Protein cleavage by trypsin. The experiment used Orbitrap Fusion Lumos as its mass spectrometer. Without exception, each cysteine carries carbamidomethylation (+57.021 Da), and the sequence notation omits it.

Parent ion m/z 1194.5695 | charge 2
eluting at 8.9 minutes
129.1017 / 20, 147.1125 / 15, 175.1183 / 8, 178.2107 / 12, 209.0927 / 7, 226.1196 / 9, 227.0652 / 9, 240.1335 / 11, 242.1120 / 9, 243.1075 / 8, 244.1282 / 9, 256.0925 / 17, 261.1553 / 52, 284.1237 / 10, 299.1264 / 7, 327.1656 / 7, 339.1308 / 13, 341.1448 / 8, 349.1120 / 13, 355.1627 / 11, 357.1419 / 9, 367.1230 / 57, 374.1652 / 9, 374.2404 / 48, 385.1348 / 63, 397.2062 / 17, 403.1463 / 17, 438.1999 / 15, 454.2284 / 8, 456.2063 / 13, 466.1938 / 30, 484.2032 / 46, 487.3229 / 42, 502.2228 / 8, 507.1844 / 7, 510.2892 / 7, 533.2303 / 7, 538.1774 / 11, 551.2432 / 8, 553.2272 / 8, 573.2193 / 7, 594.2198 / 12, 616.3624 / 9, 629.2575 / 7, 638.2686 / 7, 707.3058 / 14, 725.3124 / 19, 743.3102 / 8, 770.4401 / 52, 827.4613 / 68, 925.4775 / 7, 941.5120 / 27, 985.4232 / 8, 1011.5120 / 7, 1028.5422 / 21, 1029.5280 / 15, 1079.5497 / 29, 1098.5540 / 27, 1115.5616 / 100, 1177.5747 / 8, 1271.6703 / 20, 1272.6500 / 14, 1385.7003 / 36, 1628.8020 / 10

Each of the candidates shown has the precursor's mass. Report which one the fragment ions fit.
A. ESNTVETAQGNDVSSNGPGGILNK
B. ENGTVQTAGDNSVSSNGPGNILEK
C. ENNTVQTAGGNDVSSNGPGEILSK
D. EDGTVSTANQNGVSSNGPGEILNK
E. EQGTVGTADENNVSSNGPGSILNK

Answer: D
The b and y ion matches total 5 for A, 7 for B, 1 for C, 13 for D and 4 for E.

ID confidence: confident, 99%
What each peak is:
ion	m/z
y1-18	129.1017
y1	147.1125
b2-18	227.0652
NQ internal	243.1075
y2-17	244.1282
y2	261.1553
PGE internal	284.1237
GPGE internal	341.1448
STAN internal	374.1652
y3	374.2404
b4-18	385.1348
PGEI internal	397.2062
b4	403.1463
b5-18	484.2032
y4	487.3229
PGEIL internal	510.2892
y5	616.3624
b8-18	743.3102
y7	770.4401
y8	827.4613
y9	941.5120
b10-18	985.4232
y10-17	1011.5120
y10	1028.5422
y11-17	1098.5540
y11	1115.5616
y13	1271.6703
y14	1385.7003